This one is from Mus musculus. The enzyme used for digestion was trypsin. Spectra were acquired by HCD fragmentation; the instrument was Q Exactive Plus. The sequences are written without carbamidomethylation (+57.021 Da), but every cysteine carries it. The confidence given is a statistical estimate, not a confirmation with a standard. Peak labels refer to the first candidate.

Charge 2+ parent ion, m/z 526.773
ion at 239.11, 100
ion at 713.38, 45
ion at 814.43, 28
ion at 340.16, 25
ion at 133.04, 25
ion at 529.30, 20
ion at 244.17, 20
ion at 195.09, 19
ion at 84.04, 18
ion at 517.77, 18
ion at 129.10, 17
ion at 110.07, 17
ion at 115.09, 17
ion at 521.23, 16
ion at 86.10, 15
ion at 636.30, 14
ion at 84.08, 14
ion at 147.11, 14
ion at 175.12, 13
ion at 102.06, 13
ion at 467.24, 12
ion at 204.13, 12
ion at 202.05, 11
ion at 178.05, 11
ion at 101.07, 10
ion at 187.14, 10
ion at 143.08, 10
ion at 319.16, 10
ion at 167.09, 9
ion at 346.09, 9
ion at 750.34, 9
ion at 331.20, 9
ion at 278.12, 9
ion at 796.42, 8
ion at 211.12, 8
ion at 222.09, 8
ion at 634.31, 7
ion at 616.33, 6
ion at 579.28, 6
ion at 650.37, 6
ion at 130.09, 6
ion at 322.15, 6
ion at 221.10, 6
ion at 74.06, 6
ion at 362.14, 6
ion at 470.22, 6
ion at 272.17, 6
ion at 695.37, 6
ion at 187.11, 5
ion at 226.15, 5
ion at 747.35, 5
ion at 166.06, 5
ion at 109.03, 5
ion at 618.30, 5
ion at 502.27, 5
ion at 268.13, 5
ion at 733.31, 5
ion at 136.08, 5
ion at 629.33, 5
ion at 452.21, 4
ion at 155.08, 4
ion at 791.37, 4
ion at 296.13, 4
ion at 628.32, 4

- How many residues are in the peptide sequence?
  It has 10 residues.

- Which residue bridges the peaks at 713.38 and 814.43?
  Delta = 101.05; match: threonine (T) (residue mass 101.05).

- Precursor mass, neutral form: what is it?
  Neutral mass: 1051.531 Da; formula: (m/z − 1.00728) × 2.

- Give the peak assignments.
  74.06 [a1] | 84.08 [imm K-17] | 110.07 [imm H] | 129.10 [y1-18] | 130.09 [y1-17] | 147.11 [y1] | 211.12 [a2] | 221.10 [b2-18] | 226.15 [y2-18] | 239.11 [b2] | 244.17 [y2] | 322.15 [b3-18] | 331.20 [y3] | 340.16 [b3] | 467.24 [y9-18^2] | 470.22 [internal PSPTS] | 517.77 [p-18^2] | 529.30 [y5] | 616.33 [y6] | 695.37 [y7-18] | 713.38 [y7] | 791.37 [b8-18] | 796.42 [y8-18] | 814.43 [y8]

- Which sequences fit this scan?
  THTPSPTSPK
Reliability: secure

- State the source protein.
  Adenylyl cyclase-associated protein 2 (Cap2, Q9CYT6), residues 304 to 313.